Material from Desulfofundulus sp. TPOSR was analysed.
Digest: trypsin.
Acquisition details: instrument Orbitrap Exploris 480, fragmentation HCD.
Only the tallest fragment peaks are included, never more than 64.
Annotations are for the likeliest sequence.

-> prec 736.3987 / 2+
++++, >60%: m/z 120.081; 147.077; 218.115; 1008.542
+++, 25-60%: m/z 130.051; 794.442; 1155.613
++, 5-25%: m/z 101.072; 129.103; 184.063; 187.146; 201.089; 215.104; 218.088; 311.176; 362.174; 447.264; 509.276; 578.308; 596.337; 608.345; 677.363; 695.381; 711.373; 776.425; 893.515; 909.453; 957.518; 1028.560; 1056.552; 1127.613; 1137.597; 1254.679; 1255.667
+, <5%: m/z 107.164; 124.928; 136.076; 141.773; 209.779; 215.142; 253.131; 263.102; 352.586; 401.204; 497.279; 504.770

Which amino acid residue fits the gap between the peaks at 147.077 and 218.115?
The residue mass of alanine (A) is 71.037, which matches the gap of 71.038.

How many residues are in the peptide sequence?
A total of 14 residues.

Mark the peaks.
  147.08 y(1)
  218.12 y(2)
  509.28 b(5)
  608.35 b(6)
  695.38 b(7)
  794.44 b(8)
  893.52 b(9)
  1008.54 b(10)
  1155.61 b(11)
  1254.68 b(12)
  130.05 y(1)-NH3
  201.09 y(2)-NH3
  677.36 b(7)-H2O
  1137.60 b(11)-H2O
  1127.61 a(11)
  215.10 internal VD
  263.10 internal DF
  311.18 internal PNV
  362.17 internal VDF
  401.20 internal SVVD
  497.28 internal PNVSV
  101.07 imm. Q
  120.08 imm. F

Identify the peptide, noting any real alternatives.
VPTPNVSVVDFVAQ
Confidence: 0.95
Competing matches: none

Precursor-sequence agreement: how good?
The error is +7.5 ppm, given a calculated m/z of 736.3932.

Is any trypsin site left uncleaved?
No, none.